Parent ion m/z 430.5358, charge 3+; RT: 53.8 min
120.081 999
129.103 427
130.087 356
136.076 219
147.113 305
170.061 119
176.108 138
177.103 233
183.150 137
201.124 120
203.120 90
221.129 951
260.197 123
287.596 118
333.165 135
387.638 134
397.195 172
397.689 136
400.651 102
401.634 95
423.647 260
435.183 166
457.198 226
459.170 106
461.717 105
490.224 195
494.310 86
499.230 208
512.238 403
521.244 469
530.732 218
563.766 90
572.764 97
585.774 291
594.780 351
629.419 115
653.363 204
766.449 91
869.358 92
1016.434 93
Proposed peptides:
1. TFTEEAEALLK plus a calcium ion in place of two protons (+37.947 Da), site not determined: 0.40
Fragment assignments:
147.113 → y1
260.197 → y2
521.244 → y9 2+
594.780 → y10 2+
129.103 → y1-H2O
130.087 → y1-NH3
333.165 → y6-NH3 2+
397.195 → y7-H2O 2+
397.689 → y7-NH3 2+
461.717 → y8-H2O 2+
512.238 → y9-H2O 2+
585.774 → y10-H2O 2+
221.129 → a2
120.081 → immonium F

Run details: The digestion used trypsin. Dissociation method: HCD.